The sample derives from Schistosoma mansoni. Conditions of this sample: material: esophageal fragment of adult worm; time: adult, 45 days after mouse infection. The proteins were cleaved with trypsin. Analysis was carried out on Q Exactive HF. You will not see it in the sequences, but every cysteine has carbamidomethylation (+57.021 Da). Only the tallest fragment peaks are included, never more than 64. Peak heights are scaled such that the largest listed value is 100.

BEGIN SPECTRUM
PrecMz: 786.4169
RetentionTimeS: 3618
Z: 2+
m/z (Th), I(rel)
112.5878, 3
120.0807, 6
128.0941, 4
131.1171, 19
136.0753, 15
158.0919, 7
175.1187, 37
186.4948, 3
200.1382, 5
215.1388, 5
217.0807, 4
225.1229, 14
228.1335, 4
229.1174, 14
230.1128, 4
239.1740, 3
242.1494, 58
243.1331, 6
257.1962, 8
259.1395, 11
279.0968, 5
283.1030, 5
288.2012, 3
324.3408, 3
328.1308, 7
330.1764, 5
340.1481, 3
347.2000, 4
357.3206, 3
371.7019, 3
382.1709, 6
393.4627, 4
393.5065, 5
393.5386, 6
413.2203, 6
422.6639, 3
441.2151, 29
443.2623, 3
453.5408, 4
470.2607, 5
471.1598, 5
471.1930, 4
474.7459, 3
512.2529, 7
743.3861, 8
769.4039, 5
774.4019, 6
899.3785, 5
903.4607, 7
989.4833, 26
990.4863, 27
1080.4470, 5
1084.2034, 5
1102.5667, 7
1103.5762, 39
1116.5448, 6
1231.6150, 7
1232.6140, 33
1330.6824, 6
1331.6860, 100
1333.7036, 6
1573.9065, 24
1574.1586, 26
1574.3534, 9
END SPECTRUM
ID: LQVELSQVEEEIR
Confidence in the match: near certain
Other contenders: none found
Chemical formula: C67H114N18O25 | Calculated monoisotopic mass: 1570.8203 Da | Precursor error: -0.6 ppm | Intensity explained: 28% | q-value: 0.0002 | Stretches of unproven order: L1-Q2, S6-Q7, V8-E11
Matched peaks:
y1-NH3: 158.0919
y1: 175.1187
b2-NH3: 225.1229
b2: 242.1494
y2: 288.2012
b4: 470.2607
y6: 774.4019
y8: 989.4833
y8 isotope: 990.4863
y9: 1102.5667
y10: 1231.6150
y11: 1330.6824